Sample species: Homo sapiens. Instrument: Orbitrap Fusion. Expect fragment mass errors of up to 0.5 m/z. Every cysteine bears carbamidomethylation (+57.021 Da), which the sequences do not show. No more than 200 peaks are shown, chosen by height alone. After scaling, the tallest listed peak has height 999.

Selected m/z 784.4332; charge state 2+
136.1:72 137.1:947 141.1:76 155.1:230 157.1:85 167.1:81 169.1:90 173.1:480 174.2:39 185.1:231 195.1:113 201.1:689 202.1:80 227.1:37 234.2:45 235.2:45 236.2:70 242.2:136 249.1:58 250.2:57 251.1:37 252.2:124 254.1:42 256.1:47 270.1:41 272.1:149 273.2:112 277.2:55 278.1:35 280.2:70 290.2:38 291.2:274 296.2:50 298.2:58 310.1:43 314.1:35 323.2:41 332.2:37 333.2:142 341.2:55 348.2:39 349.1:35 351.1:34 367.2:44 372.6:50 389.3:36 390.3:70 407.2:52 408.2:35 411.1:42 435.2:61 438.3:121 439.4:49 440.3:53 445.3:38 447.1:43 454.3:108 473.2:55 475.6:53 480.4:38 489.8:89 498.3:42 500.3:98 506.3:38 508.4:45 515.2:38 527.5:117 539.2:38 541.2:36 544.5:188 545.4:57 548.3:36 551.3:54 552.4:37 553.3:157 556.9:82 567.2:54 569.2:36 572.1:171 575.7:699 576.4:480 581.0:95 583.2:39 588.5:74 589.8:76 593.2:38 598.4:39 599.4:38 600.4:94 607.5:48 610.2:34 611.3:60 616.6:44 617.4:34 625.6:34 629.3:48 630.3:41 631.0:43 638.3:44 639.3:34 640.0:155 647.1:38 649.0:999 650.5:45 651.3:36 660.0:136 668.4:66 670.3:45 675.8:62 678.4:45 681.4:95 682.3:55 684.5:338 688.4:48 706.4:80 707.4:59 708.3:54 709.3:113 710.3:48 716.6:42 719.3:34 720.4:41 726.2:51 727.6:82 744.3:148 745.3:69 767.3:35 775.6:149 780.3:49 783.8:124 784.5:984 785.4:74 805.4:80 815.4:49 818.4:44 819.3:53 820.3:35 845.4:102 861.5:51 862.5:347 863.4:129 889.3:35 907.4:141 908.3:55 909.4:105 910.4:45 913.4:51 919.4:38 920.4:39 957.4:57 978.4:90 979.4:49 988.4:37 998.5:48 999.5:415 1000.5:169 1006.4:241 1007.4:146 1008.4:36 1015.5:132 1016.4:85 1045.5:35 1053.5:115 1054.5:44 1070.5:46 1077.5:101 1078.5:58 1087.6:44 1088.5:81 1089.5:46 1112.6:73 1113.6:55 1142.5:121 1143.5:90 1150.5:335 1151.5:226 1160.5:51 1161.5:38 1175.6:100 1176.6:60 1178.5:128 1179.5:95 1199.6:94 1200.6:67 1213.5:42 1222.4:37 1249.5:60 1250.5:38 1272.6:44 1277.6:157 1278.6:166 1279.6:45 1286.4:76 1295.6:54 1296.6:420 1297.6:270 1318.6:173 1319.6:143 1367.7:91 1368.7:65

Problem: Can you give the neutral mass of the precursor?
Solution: The expression (m/z − 1.00728) × 2 evaluates to 1566.852 Da.

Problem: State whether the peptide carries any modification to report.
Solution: Yes, this peptide carries a heavy SILAC label on K13 and a heavy SILAC label on K14.

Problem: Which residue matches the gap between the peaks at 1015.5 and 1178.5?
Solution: The interval measures 163.0 and matches tyrosine (Y), residue mass 163.1.

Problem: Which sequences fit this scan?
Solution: SLAPSIHGHDYVK(+8.01)K(+8.01)
Match confidence: high, 99%

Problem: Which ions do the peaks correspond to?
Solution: y1 = 155.1, y2 = 291.2, y3 = 390.3, y4 = 553.3, y5 = 668.4, y6 = 805.4, y7 = 862.5, y8 = 999.5, y8^2 = 500.3, y9 = 1112.6, y9^2 = 556.9, y10 = 1199.6, y10^2 = 600.4, y11 = 1296.6, y11^2 = 649.0, y12 = 1367.7, y12^2 = 684.5, b2 = 201.1, b3 = 272.1, b6 = 569.2, b7 = 706.4, b10 = 1015.5, b11 = 1178.5, b12 = 1277.6, y1-18 = 137.1, y7-17 = 845.4, b3-18 = 254.1, b4-18 = 351.1, b5-18 = 438.3, b6-18 = 551.3, b7-18 = 688.4, b11-18 = 1160.5, a2 = 173.1, a4 = 341.2, parent-18^2 = 775.6, imm(Y) = 136.1, b5-18 iso1 = 439.4, y7 iso1 = 863.4, y8 iso1 = 1000.5, b10 iso1 = 1016.4, y9 iso1 = 1113.6, b11-18 iso1 = 1161.5, b11 iso1 = 1179.5, y10 iso1 = 1200.6, y11 iso1 = 1297.6, y12 iso1 = 1368.7